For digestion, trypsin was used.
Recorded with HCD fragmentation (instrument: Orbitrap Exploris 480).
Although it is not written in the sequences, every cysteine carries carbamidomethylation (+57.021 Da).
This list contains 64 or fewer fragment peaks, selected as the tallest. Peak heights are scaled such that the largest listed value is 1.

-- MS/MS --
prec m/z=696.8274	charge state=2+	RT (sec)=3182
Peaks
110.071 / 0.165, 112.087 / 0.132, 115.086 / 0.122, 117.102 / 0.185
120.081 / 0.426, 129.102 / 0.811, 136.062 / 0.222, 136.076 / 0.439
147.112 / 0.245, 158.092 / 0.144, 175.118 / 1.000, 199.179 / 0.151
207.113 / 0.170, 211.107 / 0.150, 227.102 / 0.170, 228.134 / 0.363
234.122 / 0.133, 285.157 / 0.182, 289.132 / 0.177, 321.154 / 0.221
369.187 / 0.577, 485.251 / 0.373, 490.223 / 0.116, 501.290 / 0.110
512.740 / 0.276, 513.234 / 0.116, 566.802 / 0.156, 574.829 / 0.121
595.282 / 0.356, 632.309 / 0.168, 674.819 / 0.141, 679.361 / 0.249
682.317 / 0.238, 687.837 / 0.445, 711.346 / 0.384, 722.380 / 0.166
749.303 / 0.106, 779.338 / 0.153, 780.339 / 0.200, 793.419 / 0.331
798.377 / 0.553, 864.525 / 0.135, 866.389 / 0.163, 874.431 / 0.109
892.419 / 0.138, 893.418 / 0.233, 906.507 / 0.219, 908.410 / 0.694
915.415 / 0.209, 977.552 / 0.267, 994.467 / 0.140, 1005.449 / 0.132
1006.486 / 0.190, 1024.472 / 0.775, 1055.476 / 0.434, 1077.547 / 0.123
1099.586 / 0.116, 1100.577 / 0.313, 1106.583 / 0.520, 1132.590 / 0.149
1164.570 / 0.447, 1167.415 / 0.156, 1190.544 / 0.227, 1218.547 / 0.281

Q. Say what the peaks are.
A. imm R-17 at 112.09, imm F at 120.08, imm Y at 136.08, y1-17 at 158.09, y1 at 175.12, int(PE) at 227.10, y2-17 at 321.15, b3 at 369.19, y3 at 485.25, y8^2 at 512.74, b5 at 595.28, y10-18^2 at 632.31, b6 at 682.32, y5 at 711.35, y6 at 798.38, b8 at 908.41, y8 at 1024.47, b9 at 1055.48, a10 at 1190.54, b10 at 1218.55

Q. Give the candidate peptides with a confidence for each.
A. [Gln->pyro-Glu]-QTRPESPEFYR - 99%